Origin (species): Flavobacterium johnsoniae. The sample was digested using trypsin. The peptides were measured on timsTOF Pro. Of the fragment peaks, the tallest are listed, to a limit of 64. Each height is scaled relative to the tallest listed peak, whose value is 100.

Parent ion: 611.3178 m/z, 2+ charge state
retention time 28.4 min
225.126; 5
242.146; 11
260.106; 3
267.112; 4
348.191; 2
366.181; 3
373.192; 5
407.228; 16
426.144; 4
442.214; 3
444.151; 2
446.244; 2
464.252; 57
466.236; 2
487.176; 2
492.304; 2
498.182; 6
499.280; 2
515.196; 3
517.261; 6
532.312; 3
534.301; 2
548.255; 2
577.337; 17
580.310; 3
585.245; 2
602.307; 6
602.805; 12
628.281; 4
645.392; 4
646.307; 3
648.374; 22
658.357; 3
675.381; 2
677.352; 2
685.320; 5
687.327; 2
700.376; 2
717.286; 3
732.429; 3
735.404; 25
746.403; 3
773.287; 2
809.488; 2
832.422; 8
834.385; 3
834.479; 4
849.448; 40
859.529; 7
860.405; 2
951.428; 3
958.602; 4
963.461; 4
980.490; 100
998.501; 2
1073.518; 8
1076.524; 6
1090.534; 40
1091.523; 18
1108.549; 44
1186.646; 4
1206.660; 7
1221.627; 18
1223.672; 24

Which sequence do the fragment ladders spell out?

A precursor at m/z 611.3178 with charge 2+ means a neutral mass of 1220.621 Da.

y ladder (C-terminus first), start = water + proton (19.018):
y 407.228: +388.210 = an unassigned stretch
y 464.252: +57.024 = G
y 577.337: +113.085 = L/I
y 648.374: +71.037 = A
y 735.404: +87.030 = S
y 849.448: +114.044 = N
y 980.490: +131.042 = M
y 1108.549: +128.059 = Q
Delta (MH+ - last y): 113.08 = L/I

These steps get as far as LQMNSALG[388.210 Da], leaving the gaps open. Each L may be isoleucine.

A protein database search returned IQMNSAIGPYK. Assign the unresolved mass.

388.210: PYK, 388.211 by calculation
The whole peptide comes to 1220.622 Da, against 1220.621 measured.

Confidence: confident, 99%
Peak annotations: 407.228 -> y3 | 464.252 -> y4 | 577.337 -> y5 | 648.374 -> y6 | 735.404 -> y7 | 849.448 -> y8 | 980.490 -> y9 | 1108.549 -> y10 | 373.192 -> b3 | 446.244 -> y4-H2O | 832.422 -> y8-NH3 | 963.461 -> y9-NH3 | 1090.534 -> y10-H2O | 1091.523 -> y10-NH3 | 225.126 -> b2-NH3 | 628.281 -> b6-NH3 | 602.805 -> precursor-NH3++ | 1221.627 -> precursor | 260.106 -> int QM